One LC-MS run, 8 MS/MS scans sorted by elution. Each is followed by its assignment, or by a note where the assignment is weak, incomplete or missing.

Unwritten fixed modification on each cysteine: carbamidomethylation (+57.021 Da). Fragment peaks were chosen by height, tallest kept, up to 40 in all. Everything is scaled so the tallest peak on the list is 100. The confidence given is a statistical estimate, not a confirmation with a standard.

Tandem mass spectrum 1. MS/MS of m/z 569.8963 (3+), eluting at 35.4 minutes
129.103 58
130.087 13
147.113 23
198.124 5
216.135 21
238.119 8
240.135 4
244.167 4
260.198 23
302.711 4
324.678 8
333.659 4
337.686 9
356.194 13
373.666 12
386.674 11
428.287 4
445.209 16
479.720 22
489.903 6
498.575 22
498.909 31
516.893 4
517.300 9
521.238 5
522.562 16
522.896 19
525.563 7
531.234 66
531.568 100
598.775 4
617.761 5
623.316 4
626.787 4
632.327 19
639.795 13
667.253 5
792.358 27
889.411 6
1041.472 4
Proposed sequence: SKS[Phospho]APTS[Phospho]PCDQEIK
Chance of being right: 75%
Could also be: S[Phospho]KSAPTS[Phospho]PCDQEIK (confidence 10%); SKSAPT[Phospho]S[Phospho]PCDQEIK (confidence 10%)
Protein: Protein kinase C epsilon type (PRKCE, Q02156)
What each peak is (first sequence): 129.103 y1-H2O, 130.087 y1-NH3, 147.113 y1, 198.124 b2-H2O, 216.135 b2, 260.198 y2, 356.194 b4-H3PO4, 445.209 y7++, 479.720 y8-H3PO4++, 517.300 y4, 632.327 y5, 792.358 y6, 889.411 y7

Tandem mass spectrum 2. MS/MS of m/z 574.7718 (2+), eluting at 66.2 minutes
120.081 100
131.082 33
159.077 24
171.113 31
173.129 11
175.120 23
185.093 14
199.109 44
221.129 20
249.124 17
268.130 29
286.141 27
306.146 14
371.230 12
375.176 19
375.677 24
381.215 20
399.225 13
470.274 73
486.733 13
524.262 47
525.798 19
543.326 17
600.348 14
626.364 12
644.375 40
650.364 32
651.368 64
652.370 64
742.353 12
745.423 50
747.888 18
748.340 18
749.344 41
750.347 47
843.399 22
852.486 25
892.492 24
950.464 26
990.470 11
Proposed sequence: SAFTTS[Phospho]TVVR
Chance of being right: 75%
Could also be: SAFTTST[Phospho]VVR (confidence 20%)
Protein: Metabotropic glutamate receptor 5 (GRM5, P41594)
What each peak is (first sequence): 120.081 F immonium, 131.082 a2, 159.077 b2, 175.120 y1, 306.146 b3, 486.733 y8-H2O++, 543.326 y5-H3PO4, 644.375 y6-H3PO4, 742.353 y6, 745.423 y7-H3PO4, 843.399 y7, 892.492 y8-H3PO4, 990.470 y8

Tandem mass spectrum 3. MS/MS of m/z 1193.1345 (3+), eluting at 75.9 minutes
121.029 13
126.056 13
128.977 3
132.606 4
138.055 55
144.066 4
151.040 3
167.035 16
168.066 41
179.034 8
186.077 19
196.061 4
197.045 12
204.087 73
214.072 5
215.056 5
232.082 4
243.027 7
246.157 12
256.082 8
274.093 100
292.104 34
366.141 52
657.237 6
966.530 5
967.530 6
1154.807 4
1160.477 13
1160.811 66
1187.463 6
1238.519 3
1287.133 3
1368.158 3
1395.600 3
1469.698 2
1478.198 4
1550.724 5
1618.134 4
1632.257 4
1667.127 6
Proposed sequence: AEEDMDEAIEKGEAEQS[Phospho]EEEADEEDKAEDAR
Chance of being right: 60%
Could also be: n/a
What each peak is: 246.157 y2, 1160.477 precursor-H3PO4+++, 1187.463 precursor-NH3+++, 1238.519 y22-H3PO4++

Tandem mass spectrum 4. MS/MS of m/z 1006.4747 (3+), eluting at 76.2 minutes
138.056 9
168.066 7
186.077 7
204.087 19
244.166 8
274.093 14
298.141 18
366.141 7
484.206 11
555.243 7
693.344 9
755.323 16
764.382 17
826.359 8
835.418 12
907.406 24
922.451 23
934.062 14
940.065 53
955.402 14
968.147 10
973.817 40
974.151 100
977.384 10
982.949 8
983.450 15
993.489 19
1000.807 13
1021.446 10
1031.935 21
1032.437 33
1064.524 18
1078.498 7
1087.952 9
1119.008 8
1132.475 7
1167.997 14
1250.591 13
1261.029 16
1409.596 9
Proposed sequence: RRPVSVS[Phospho]PSSSQEISENQYAVICSEK
Chance of being right: 35%
Could also be: RRPVS[Phospho]VSPSSSQEISENQYAVICSEK (confidence 10%); RRPVSVSPSSSQEISENQYAVICS[Phospho]EK (confidence 5%)
What each peak is (first sequence): 973.817 precursor-H3PO4+++, 974.151 precursor-H3PO4+++ isotope, 1000.807 precursor-NH3+++, 1021.446 y18-NH3++, 1078.498 y19++

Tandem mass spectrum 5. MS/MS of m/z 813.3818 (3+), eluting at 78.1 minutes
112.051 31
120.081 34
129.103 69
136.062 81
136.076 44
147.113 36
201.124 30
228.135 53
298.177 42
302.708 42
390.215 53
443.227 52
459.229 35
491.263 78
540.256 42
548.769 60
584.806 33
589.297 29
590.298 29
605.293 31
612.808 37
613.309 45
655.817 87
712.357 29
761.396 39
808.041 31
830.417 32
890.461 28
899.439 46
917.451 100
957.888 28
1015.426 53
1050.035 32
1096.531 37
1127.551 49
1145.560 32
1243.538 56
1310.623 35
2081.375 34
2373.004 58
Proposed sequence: TPVKEPNSENVDISS[Phospho]GGGVTGWK
Chance of being right: 85%
Could also be: n/a
Monoisotopic mass: 2437.1162 Da
Protein: Ras-related protein Rab-10 (RAB10, P61026)
What each peak is: 129.103 y1-H2O, 147.113 y1, 201.124 internal IS, 298.177 b3, 390.215 y3, 459.229 y10-H3PO4++, 491.263 y4, 540.256 b10-NH3++, 548.769 b10++, 589.297 b11-H2O++, 655.817 b12++, 712.357 b13++, 761.396 y8, 830.417 y9-H3PO4, 917.451 y10-H3PO4, 1015.426 y10, 1096.531 b10, 1145.560 y12-H3PO4, 1243.538 y12, 1310.623 b12

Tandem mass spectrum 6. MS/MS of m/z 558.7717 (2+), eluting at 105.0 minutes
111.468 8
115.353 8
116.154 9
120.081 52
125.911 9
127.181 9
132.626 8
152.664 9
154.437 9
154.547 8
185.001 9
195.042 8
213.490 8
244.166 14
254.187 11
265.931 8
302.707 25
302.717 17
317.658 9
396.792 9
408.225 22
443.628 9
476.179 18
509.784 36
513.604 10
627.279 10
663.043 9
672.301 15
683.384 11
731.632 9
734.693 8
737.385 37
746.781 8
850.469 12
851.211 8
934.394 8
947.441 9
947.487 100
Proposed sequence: VS[Phospho]LSEIGFGK
Chance of being right: 90%
Could also be: n/a
Monoisotopic mass: 1115.5264 Da
Protein: Cyclin-dependent kinase 16 (CDK16, Q00536)
What each peak is: 120.081 F immonium, 408.225 y4, 509.784 precursor-H3PO4++, 737.385 y7, 850.469 y8

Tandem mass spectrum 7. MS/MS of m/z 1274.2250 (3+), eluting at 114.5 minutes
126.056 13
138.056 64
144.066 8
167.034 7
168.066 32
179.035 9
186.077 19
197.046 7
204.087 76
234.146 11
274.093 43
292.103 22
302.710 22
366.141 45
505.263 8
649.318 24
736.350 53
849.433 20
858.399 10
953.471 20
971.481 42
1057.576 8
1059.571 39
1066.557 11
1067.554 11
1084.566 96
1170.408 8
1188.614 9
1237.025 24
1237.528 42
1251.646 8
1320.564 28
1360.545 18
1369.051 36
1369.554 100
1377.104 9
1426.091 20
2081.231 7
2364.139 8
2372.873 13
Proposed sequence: LPQSGSQSSVIPS[Phospho]PPEDDEEEDNDEPLLSGSGDVSK
Chance of being right: 90%
Could also be: n/a
Monoisotopic mass: 3819.6371 Da
Protein: Rab GTPase-activating protein 1 (RABGAP1, Q9Y3P9)
What each peak is: 234.146 y2, 505.263 y5, 649.318 y7, 736.350 y8, 849.433 y9, 953.471 b10-H2O, 971.481 b10, 1059.571 y11, 1066.557 b11-H2O, 1067.554 b11-H2O isotope, 1084.566 b11, 1188.614 y12, 1237.025 y23++, 1237.528 y23++ isotope, 1360.545 y25-NH3++, 1369.051 y25++, 1369.554 y25++ isotope

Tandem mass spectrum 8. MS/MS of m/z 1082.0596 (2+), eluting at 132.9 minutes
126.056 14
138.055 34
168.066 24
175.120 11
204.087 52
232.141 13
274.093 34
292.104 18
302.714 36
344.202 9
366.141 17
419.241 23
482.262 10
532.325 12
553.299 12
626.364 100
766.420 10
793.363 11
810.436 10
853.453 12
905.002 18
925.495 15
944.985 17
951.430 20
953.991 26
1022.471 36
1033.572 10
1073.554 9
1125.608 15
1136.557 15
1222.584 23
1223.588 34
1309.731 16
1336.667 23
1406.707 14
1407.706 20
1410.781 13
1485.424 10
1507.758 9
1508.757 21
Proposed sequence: GSIPTSLTALSLASAS[Phospho]PPLSGR
Chance of being right: 90%
Could also be: n/a
Monoisotopic mass: 2162.0984 Da
Protein: Liprin-alpha-4 (PPFIA4, O75335)
What each peak is: 175.120 y1, 232.141 y2, 626.364 y6, 766.420 y8-H3PO4, 793.363 y7, 810.436 b9-H2O, 853.453 y9-H3PO4, 944.985 y19-NH3++, 951.430 y9, 1022.471 y10, 1073.554 precursor-NH3++, 1222.584 y12, 1223.588 y12 isotope, 1406.707 y14, 1407.706 y14 isotope, 1507.758 y15

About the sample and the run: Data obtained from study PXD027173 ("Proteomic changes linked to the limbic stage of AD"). Organism of origin: Homo sapiens. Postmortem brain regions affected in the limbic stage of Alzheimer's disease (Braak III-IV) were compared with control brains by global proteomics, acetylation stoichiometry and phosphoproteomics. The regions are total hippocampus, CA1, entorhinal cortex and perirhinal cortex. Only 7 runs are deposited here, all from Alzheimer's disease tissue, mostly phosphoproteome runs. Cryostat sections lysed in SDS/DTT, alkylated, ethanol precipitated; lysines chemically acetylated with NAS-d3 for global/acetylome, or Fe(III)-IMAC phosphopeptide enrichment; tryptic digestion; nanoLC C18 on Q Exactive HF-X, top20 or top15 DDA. Sample conditions: material: brain tissue, perirhinal cortex; clinical group: Alzheimer's disease (Braak stage III-IV); extract: Fe(III)-IMAC phosphopeptide enrichment. The proteins had been digested by trypsin. Which fragmentation method? HCD.